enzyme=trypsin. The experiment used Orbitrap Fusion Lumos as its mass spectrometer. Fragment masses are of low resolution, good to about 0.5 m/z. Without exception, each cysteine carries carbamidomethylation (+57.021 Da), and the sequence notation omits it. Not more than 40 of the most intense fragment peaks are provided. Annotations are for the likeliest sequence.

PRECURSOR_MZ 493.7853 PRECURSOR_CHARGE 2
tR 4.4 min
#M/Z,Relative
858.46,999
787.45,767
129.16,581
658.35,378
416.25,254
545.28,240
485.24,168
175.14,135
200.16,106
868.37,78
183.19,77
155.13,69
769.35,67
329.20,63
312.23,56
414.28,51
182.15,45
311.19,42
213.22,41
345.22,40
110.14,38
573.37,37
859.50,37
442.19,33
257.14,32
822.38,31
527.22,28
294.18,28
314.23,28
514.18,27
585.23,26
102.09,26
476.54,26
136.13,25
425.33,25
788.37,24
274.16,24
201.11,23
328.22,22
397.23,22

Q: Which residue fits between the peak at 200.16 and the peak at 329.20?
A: The interval measures 129.04 and matches glutamate (E), residue mass 129.04.

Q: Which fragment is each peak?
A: 175.14 = y1 | 274.16 = y2 | 345.22 = y3 | 416.25 = y4 | 545.28 = y5 | 658.35 = y6 | 787.45 = y7 | 858.46 = y8 | 200.16 = b2 | 329.20 = b3 | 442.19 = b4 | 257.14 = y2-NH3 | 328.22 = y3-NH3 | 527.22 = y5-H2O | 769.35 = y7-H2O | 182.15 = b2-H2O | 183.19 = b2-NH3 | 311.19 = b3-H2O | 312.23 = b3-NH3 | 425.33 = b4-NH3 | 414.28 = a4 | 788.37 = y7 13C | 859.50 = y8 13C

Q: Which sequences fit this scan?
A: KAELEAAVR 99%